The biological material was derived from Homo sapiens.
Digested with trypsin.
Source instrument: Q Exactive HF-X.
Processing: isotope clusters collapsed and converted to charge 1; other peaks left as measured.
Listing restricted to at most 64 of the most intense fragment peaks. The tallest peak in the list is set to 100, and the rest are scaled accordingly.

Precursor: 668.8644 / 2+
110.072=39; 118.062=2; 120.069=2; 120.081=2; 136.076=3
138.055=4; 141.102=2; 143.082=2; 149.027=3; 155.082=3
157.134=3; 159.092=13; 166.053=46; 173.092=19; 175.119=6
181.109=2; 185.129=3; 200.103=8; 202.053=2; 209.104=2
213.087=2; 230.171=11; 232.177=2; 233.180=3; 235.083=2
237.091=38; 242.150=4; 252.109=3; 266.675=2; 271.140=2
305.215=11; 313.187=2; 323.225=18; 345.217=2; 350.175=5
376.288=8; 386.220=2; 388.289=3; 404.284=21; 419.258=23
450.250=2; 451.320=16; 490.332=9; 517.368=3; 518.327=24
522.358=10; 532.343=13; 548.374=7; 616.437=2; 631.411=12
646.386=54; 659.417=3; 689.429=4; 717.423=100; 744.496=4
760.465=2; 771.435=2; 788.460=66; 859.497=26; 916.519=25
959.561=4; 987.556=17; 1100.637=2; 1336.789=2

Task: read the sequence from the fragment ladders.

Taking the precursor at m/z 668.8644 with its charge of 2+, we get a neutral mass of 1335.714 Da.

y ions, from the C-terminus, starting at water plus a proton (19.018):
y1 166.053: +147.035 = M(+15.99)
y2 237.091: +71.038 = A
y3 350.175: +113.084 = L/I
The whole peptide (MH+) lies 986.55 above the last y ion, matching residues not identified by this step

We read the b series from the N-terminus, starting from a proton (1.007):
b1 404.284: +403.277 = V with the terminal +304.21
b2 532.343: +128.059 = Q
b3 646.386: +114.043 = N
b4 717.423: +71.037 = A
b5 788.460: +71.037 = A
b6 859.497: +71.037 = A
b7 916.519: +57.022 = G
b8 987.556: +71.037 = A
b9 1100.637: +113.081 = L/I
From the end of the b ladder to the whole peptide (MH+, less water): 218.07 = possibly A + M(+15.99), or M + S

It matches [TMTpro]-VQNAAAGALAM[Oxidation], which is 1335.714 Da by calculation. The mass differences alone cannot distinguish L from I.

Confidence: very strong, 99%
Matched peaks: 143.082 -> AA internal; 157.134 -> AL-CO internal; 166.053 -> y1; 173.092 -> y2-CH4SO; 185.129 -> AL internal; 200.103 -> AAG internal; 237.091 -> y2; 242.150 -> GAL internal; 271.140 -> AAAG internal; 305.215 -> cleaved tag; 313.187 -> AGAL internal; 350.175 -> y3; 376.288 -> a1; 404.284 -> b1; 532.343 -> b2; 646.386 -> b3; 689.429 -> a4; 717.423 -> b4; 760.465 -> a5; 771.435 -> b5-NH3; 788.460 -> b5; 859.497 -> b6; 916.519 -> b7; 959.561 -> a8; 987.556 -> b8; 1100.637 -> b9